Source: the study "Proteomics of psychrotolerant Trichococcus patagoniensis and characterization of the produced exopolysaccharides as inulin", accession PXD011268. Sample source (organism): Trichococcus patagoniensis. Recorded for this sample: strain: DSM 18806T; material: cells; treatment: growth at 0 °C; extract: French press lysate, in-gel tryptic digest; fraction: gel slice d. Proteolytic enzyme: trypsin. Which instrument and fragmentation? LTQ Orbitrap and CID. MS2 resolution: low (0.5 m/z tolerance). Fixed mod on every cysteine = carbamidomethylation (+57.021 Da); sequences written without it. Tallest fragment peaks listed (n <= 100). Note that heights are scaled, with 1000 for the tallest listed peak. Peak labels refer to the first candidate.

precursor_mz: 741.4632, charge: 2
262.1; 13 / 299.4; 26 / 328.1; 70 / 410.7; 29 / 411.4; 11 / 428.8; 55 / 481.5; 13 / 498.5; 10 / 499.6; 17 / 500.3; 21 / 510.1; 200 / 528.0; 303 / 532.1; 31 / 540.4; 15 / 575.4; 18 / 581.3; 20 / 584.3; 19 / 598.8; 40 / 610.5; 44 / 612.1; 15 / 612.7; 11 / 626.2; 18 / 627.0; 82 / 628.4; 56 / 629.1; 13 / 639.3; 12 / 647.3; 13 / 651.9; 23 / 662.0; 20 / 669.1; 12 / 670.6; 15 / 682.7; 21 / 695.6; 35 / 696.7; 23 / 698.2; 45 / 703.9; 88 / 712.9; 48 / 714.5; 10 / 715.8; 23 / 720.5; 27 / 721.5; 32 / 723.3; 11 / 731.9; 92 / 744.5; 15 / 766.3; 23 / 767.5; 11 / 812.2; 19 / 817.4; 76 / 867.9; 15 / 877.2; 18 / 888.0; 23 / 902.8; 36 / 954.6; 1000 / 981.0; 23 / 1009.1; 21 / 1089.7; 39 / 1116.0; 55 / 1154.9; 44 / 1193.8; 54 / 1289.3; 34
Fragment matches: b3 = 328.1, b5-H2O = 510.1, y11++ = 627.0, b7-H2O = 720.5, b8-H2O = 817.4, y8 = 954.6
Interpretation: VEVTVPLPFLVLR (prob. 0.99)
Calculated monoisotopic mass: 1480.9017 Da; Mass error: +6.8 ppm; Explained intensity: 45%; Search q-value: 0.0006; Protein match: Ribosome hibernation promoting factor (hpf, A0A2T5IMJ6); Location: 57-69; Measured neutral mass: 1480.912 Da; Residues whose order the peaks leave open: V1-E2, T4-V5, P6-R13